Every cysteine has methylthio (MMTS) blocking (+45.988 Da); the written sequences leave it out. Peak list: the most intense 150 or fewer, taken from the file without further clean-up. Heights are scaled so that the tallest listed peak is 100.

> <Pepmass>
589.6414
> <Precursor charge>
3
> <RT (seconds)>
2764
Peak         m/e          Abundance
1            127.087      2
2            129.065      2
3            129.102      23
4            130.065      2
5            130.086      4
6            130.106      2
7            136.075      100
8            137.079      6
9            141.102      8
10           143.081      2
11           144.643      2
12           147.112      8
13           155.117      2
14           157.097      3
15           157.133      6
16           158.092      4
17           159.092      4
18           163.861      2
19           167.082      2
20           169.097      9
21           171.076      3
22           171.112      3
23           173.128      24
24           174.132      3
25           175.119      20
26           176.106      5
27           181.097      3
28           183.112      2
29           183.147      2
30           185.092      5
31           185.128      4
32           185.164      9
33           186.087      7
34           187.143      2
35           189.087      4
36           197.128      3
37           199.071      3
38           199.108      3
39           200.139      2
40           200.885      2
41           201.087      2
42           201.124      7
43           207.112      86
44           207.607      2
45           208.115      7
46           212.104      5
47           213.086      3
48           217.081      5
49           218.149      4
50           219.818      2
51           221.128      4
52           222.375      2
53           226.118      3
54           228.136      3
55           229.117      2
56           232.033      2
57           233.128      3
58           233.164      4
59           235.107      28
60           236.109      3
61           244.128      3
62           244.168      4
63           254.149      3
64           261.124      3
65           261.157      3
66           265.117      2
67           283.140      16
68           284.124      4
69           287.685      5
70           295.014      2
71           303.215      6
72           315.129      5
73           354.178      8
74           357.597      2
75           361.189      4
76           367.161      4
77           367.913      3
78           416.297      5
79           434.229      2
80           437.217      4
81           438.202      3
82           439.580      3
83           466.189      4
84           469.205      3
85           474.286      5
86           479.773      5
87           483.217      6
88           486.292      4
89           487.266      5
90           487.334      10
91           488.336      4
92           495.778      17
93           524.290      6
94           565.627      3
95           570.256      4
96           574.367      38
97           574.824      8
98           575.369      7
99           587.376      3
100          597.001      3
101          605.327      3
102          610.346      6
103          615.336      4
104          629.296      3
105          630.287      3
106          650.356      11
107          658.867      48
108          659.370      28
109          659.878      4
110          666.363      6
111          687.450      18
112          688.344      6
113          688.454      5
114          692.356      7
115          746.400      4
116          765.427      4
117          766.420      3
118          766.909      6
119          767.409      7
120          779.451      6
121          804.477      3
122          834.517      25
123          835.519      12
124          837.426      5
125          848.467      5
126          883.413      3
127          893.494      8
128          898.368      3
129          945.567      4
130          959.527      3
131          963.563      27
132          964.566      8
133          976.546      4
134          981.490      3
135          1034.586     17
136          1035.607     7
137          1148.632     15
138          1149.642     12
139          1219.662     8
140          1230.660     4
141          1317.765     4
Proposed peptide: AYTDPANAEFLSAIKR
Confidence: confident, 99%
Close rivals: nothing close
PTMs: none; Calculated mass: 1765.8999 Da; Precursor error: +1.4 ppm; Explained intensity: 70%; Protein: NSFL1 cofactor p47-like (LOC103505114, A0A1S4E6C4); Residues: 99-114; Protein's organism: Diaphorina citri; Neutral mass: 1765.902 Da; Order not shown by the fragments: A1-Y2, T3-D4
Explained peaks: y1 +R 175.12; y2 +K 303.22; y3 +I 416.30; y4 +A 487.33; y4^2 244.17; y5 +S 574.37; y5^2 287.69; y6 +L 687.45; y7 +F 834.52; y8 +E 963.56; y9 +A 1034.59; y10 +N 1148.63; y10^2 574.82; y11 +A 1219.66; y11^2 610.35; y12^2 +P 658.87; y14^2 +TD 766.91; b2 +AY 235.11; y1-NH3 158.09; y3-NH3^2 200.14; y8-H2O 945.57; y12-NH3^2 650.36; a2 207.11; internal PA-CO 141.10; internal AI-CO 157.13; internal PA 169.10; internal LS-CO 173.13; internal LS-H2O 183.11; internal DP-CO 185.09; internal AI 185.13; internal AN 186.09; internal TD-CO 189.09; internal TD-H2O 199.07; internal AE 201.09; internal LS 201.12; internal DP 213.09; internal TD 217.08; internal FL-CO 233.16; internal FL 261.16; internal YT 265.12; internal PAN 283.14; internal DPA 284.12; internal NAE 315.13; internal PANA 354.18; internal PANAE 483.22; internal PANAEF 630.29; immonium Y 136.08; immonium Y isotope 137.08; internal LS-CO isotope 174.13; a2 isotope 208.12; b2 isotope 236.11; y4 isotope 488.34; y5 isotope 575.37; y12^2 isotope 659.37; y12^2 2nd isotope 659.88; y6 isotope 688.45; y14^2 isotope 767.41; y7 isotope 835.52; y8 isotope 964.57; y10 isotope 1149.64

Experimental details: Species sampled: Diaphorina citri. The enzyme used for digestion was trypsin. Instrument for these spectra: Q Exactive.